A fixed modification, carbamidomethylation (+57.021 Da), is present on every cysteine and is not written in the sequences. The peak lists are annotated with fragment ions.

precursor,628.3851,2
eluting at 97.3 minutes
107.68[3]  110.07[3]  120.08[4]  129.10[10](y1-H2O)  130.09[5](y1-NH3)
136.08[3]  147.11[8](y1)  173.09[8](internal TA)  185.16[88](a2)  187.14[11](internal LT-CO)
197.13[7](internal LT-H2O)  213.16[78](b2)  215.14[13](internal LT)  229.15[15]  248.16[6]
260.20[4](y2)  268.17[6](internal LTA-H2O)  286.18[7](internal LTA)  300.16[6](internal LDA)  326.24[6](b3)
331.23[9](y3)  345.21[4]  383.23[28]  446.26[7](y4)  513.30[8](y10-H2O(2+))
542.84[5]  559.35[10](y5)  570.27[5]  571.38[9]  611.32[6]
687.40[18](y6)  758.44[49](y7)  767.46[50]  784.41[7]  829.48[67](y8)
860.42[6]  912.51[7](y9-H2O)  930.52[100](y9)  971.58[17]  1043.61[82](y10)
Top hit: LVLTAAQLDALK - 0.99
Elemental formula: C57H102N14O17
Calculated monoisotopic mass: 1254.7547 Da
Intensity explained: 78%
Backbone bonds with an ion: 10 of 11
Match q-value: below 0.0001
Precursor neutral mass: 1254.756 Da
Order not fixed by the main ion series: L1-V2

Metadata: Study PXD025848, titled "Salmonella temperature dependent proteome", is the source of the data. Sample source (organism): Salmonella enterica subsp. enterica serovar Typhimurium str. 14028S. The study examines how Salmonella Typhimurium adapts its proteome to growth outside the host, combining nutrient-rich (LB) or minimal (PCN) medium with growth temperatures from 8 °C to 37 °C. Whole-cell lysates of wild-type cultures at late-log phase were analysed by label-free quantification, with three biological replicates per condition. Each lower temperature was compared with 37 °C in the same medium. Conditions of this sample: strain: 14028s (NCTC 12023); genotype: wild type; material: whole cell lysate; treatment: growth temperature 20 °C; medium: LB medium. The proteins were cleaved with trypsin. Data acquired on Q Exactive.